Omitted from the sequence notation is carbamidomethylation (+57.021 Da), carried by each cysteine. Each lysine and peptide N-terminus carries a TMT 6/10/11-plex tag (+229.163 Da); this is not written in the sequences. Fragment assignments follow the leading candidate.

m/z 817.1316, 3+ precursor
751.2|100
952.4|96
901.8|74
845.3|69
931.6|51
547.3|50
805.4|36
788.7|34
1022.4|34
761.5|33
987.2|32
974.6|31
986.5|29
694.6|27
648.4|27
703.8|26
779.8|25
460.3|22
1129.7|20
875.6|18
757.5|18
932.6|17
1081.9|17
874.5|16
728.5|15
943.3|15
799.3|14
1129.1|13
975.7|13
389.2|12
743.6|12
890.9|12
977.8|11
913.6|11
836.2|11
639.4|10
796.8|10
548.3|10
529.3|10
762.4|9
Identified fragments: {"389.2": "y_3", "460.3": "y_4", "547.3": "y_5", "648.4": "y_6", "761.5": "y_7", "874.5": "y_8", "931.6": "y_9", "728.5": "b_5", "875.6": "b_6", "974.6": "b_7", "788.7": "b_14 2+", "845.3": "b_15 2+", "901.8": "b_16 2+", "952.4": "b_17 2+", "1081.9": "b_20 2+", "529.3": "y_5-H2O", "743.6": "y_7-H2O", "913.6": "y_9-H2O", "694.6": "b_12-H2O 2+", "751.2": "b_13-H2O 2+", "836.2": "b_15-H2O 2+", "986.5": "b_18-H2O 2+", "548.3": "y_5 isotope", "762.4": "y_7 isotope", "932.6": "y_9 isotope", "975.7": "b_7 isotope"}
Match: NLTGLFVGSEGTLGIITSATLR
Match confidence: 90%
PTMs: only the fixed ones | Formula: C106[13C]4H186N27[15N]O34 | Explained intensity: 75% | Protein's organism: Rattus norvegicus | Neutral mass: 2448.373 Da | Cleavage: one end was not made by the enzyme

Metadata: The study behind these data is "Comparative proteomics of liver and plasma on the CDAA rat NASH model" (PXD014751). The material is from Rattus norvegicus. The sample: strain: Han Wistar (RjHan:WI); time: 12 weeks on diet; diet: CDAA and CSAA animals mixed in one TMT plex. Digest: trypsin. The mass spectrometer used was Orbitrap Fusion Lumos, with CID as the fragmentation method. Fragments were measured at unit resolution, so match them within 0.5 m/z.